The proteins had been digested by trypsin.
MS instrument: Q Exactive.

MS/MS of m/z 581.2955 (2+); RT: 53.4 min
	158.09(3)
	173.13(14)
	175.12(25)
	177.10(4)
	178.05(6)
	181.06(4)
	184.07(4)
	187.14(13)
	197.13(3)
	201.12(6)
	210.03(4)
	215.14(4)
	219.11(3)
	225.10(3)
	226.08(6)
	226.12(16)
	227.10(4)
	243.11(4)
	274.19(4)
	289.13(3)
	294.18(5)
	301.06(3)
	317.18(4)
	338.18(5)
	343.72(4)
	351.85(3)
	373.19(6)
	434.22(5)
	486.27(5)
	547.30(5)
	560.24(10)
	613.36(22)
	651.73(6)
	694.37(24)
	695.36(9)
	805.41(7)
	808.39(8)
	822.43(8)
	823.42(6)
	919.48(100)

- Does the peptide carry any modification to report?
  Modifications to report: none.

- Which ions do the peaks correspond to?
  175.12 is y1 +R, 434.22 is y3 +QM, 547.30 is y4 +L, 694.37 is y5 +F, 822.43 is y6 +Q, 919.48 is y7 +P, 243.11 is b2 +NQ, 158.09 is y1-NH3, 289.13 is y2-NH3, 805.41 is y6-NH3, 225.10 is b2-H2O, 226.08 is b2-NH3, 226.12 is int QP, 373.19 is int PQF, 486.27 is int PQFL

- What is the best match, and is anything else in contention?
  NQPQFLQMR
P(correct): 99%

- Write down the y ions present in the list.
  y1, y3, y4, y5, y6 and y7.

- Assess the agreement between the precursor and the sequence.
  theoretical_mz=581.2953; error=+0.3 ppm.

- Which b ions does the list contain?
  b2.

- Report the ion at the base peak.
  m/z 919.48 corresponds to y7, i.e. the last 7 residues (PQFLQMR), charge 1+.